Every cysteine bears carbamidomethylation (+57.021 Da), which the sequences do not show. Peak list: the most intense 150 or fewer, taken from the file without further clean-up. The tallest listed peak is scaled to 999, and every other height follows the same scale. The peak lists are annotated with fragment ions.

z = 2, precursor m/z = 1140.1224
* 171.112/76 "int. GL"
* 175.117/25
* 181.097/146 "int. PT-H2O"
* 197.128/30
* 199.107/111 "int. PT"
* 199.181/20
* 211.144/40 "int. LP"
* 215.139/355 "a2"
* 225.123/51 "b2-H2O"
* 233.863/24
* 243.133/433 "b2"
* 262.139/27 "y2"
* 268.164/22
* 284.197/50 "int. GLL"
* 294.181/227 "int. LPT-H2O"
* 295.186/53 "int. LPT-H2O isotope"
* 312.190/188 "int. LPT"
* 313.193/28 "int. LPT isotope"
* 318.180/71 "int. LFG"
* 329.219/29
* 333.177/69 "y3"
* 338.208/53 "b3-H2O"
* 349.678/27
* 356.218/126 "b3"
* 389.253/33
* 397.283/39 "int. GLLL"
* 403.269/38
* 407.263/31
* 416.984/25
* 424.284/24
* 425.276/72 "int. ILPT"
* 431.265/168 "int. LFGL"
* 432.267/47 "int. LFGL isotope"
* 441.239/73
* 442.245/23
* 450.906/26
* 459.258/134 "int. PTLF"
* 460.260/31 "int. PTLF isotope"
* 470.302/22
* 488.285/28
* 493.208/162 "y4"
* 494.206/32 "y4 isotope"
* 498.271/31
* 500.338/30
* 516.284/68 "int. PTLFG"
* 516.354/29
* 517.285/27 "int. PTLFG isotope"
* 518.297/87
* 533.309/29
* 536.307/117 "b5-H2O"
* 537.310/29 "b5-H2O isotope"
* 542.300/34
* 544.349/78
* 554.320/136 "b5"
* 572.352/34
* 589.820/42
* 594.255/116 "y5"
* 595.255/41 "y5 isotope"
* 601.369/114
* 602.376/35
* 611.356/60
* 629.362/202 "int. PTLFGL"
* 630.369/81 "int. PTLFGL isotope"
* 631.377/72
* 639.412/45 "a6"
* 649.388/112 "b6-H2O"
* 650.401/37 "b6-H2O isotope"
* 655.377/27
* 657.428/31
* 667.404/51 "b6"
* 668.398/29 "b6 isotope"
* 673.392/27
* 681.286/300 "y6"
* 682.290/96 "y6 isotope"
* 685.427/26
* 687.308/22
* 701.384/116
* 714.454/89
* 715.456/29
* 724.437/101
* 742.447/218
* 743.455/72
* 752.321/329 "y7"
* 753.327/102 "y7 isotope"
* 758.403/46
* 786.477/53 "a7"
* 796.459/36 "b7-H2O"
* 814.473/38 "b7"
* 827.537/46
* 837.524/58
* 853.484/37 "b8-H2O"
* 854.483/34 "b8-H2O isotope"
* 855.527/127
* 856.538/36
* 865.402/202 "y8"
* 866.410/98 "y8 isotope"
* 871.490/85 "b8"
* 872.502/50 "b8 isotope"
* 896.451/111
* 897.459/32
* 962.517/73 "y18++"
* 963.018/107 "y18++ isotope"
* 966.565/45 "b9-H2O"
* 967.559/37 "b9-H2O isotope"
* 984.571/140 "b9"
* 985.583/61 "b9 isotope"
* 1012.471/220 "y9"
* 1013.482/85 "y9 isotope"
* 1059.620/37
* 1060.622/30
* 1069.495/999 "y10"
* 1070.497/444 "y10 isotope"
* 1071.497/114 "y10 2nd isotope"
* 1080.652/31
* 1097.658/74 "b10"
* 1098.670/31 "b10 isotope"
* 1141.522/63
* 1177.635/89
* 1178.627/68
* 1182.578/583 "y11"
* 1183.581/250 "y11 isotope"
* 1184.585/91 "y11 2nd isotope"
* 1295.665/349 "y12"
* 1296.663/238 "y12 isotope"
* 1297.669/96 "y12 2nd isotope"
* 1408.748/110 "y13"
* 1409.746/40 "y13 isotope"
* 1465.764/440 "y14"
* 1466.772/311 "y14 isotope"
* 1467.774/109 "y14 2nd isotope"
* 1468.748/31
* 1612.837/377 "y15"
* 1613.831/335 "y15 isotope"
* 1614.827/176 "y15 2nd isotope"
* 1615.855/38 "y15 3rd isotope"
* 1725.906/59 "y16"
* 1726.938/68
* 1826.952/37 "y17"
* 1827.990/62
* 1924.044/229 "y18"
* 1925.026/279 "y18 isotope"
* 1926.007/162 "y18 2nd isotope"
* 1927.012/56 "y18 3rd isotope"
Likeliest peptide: EILPTLFGLLLGFLASTCADK (99%)
Precursor mass error: +0.9 ppm
Intensity explained: 81%
Bond coverage: 18 of 20
Source protein: Stalled ribosome sensor GCN1 (GCN1, Q92616)
Protein positions: 1921-1941
Organism: Homo sapiens
Precursor neutral mass: 2278.230 Da
Residues whose order the peaks leave open: E1-I2, D20-K21

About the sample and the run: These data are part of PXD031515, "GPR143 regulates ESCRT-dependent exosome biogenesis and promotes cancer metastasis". Sampled organism(s): Homo sapiens. Instrument | Q Exactive.